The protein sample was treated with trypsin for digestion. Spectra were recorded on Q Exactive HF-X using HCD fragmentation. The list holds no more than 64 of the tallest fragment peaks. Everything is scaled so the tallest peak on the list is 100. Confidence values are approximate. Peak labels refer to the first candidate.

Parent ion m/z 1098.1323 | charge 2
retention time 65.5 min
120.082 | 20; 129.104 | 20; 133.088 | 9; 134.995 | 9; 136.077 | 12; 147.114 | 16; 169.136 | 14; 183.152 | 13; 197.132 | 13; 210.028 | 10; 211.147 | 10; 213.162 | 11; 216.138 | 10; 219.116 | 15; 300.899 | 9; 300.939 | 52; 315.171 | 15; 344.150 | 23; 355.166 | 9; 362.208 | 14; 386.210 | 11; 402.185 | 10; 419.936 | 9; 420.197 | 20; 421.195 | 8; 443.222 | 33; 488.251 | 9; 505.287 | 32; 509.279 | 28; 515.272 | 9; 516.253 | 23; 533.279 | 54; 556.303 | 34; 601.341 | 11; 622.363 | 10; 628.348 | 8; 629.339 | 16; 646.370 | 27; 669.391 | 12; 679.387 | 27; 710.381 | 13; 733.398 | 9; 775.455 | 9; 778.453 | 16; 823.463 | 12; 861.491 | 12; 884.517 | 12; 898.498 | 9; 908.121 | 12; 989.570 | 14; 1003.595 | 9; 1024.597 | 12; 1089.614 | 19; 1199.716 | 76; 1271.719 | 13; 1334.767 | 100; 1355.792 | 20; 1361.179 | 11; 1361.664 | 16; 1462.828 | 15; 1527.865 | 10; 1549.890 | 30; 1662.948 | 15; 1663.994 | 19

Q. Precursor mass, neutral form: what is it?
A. 2194.250 Da, from (m/z − 1.00728) × 2.

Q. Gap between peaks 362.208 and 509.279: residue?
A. The gap is 147.071, which matches phenylalanine (F), residue mass 147.068.

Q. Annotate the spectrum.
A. 120.082 [imm. F], 129.104 [y1-H2O], 147.114 [y1], 169.136 [internal PV-CO], 197.132 [internal PV], 216.138 [internal SK], 219.116 [b2], 315.171 [internal SNI], 362.208 [y4], 386.210 [internal ASNI], 402.185 [b4-H2O], 420.197 [b4], 509.279 [y5], 515.272 [b5-H2O], 516.253 [b5-NH3], 533.279 [b5], 622.363 [y6], 628.348 [b6-H2O], 629.339 [b6-NH3], 646.370 [b6], 679.387 [y7], 733.398 [b7], 775.455 [y15++], 778.453 [y8], 861.491 [b8], 1024.597 [y10], 1089.614 [p-NH3++], 1334.767 [y13], 1549.890 [y15]

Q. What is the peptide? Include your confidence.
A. {"FASNIISKPVNFVVGIFSGAK": "99%"}

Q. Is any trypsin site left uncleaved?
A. No site was missed.